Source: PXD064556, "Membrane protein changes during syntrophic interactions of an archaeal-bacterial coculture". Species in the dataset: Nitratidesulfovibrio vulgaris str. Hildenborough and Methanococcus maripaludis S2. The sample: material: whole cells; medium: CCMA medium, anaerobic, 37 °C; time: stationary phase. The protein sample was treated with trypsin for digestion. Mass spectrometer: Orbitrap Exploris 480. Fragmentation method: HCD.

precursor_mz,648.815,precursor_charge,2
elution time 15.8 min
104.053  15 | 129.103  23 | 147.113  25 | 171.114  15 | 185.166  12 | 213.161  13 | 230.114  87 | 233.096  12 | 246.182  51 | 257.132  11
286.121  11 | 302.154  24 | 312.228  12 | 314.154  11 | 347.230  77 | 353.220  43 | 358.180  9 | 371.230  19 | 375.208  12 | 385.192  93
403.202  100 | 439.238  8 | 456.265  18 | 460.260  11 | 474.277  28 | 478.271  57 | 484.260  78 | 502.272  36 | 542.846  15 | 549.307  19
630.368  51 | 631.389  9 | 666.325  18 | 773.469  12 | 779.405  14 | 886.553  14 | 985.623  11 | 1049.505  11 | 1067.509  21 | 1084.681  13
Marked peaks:
230.114	y2
666.325	b6
779.405	b7
1049.505	b10-H2O
1067.509	b10
Rank 1: HTELNALSSNPN
Match probability: 0.65
Neutral mass: 1295.615 Da